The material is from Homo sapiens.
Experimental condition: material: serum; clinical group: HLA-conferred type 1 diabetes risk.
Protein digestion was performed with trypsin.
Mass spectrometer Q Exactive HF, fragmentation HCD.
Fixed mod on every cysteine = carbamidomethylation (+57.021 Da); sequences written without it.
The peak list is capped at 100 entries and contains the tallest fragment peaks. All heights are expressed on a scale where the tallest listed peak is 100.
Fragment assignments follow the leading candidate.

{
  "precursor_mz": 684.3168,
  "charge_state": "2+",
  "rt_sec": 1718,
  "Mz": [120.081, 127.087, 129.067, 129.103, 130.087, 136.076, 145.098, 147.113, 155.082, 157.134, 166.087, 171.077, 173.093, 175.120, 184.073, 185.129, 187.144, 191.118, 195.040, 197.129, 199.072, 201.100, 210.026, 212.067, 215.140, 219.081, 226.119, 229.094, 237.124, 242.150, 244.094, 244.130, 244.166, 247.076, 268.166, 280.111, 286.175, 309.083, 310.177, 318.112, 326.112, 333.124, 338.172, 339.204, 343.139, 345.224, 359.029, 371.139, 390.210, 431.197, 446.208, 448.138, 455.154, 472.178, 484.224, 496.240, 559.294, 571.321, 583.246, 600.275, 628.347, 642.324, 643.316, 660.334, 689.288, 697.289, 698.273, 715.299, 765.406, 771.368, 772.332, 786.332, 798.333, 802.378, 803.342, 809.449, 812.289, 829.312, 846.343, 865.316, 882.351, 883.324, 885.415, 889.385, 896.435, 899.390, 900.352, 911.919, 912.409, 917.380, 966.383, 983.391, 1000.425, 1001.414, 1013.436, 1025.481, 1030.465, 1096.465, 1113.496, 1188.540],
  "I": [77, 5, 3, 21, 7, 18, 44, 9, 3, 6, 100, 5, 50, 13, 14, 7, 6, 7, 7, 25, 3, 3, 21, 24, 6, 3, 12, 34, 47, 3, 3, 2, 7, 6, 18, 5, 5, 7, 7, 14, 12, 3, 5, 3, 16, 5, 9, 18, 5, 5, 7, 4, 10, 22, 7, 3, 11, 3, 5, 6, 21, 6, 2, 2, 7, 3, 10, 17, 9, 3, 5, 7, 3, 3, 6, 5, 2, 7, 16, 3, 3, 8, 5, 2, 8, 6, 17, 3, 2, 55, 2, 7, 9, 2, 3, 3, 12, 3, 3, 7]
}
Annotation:
Imm-F: 120.081
int TA-CO: 145.098
int TA-H2O: 155.082
int AL-CO: 157.134
y1: 166.087
int TA: 173.093
int AL: 185.129
int LT-CO: 187.144
int LT-H2O: 197.129
a2: 201.100
b2-NH3: 212.067
int LT: 215.140
int DM-CO: 219.081
b2: 229.094
y2: 237.124
int NE: 244.094
int KD: 244.130
int DM: 247.076
int ALT-H2O: 268.166
int ALT: 286.175
int DMA: 318.112
b3-NH3: 326.112
y3: 338.172
b3: 343.139
int DMAL: 431.197
int KDMA: 446.208
b4-NH3: 455.154
b4: 472.178
b5-NH3: 583.246
b5: 600.275
b6-H2O: 697.289
b6-NH3: 698.273
b6: 715.299
b7-NH3: 829.312
b7: 846.343
a8: 889.385
b8-NH3: 900.352
b8: 917.380
b9-NH3: 1013.436
b9: 1030.465
b10-H2O: 1113.496
Match: NNNEKDMALTAF
ID confidence: confident, 99%
PTMs: none
Molecular formula: C57H90N16O21S
Theoretical neutral mass: 1366.6187 Da
Precursor error: +0.2 ppm
Bond coverage: 10 of 11
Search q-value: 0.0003
Observed mass: 1366.619 Da
Peptide ends: one end was not made by the enzyme